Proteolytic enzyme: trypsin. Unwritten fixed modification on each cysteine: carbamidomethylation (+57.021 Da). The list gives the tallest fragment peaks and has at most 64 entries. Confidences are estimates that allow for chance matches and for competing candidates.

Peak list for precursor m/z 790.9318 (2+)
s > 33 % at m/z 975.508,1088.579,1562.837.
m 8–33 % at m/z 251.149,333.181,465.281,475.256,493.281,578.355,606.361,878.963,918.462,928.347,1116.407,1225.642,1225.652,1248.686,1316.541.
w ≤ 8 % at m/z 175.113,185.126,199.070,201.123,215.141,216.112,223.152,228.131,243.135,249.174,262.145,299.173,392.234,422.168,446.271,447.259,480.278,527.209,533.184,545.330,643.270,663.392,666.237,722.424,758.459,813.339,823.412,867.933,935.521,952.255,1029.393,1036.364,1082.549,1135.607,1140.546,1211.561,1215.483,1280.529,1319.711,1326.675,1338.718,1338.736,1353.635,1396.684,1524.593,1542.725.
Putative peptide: ELLHLGCNVVIASR (0.98)
Modified residues: only the fixed ones
Molecular formula: C68H117N21O20S
Theoretical neutral mass: 1579.8504 Da
Precursor error: -0.9 ppm
Share of listed intensity explained: 50%
Backbone bonds with an ion: 9 of 13
Stretches of unproven order: E1-L2, N8-V10, S13-R14
Fragment annotation: 215.14 -> a2 | 243.14 -> b2 | 446.27 -> y4 | 465.28 -> a4 | 493.28 -> b4 | 606.36 -> b5 | 663.39 -> b6 | 758.46 -> y7 | 823.41 -> b7 | 975.51 -> y9 | 1088.58 -> y10 | 1135.61 -> b10 | 1225.65 -> y11 | 1248.69 -> b11 | 1319.71 -> b12 | 1338.74 -> y12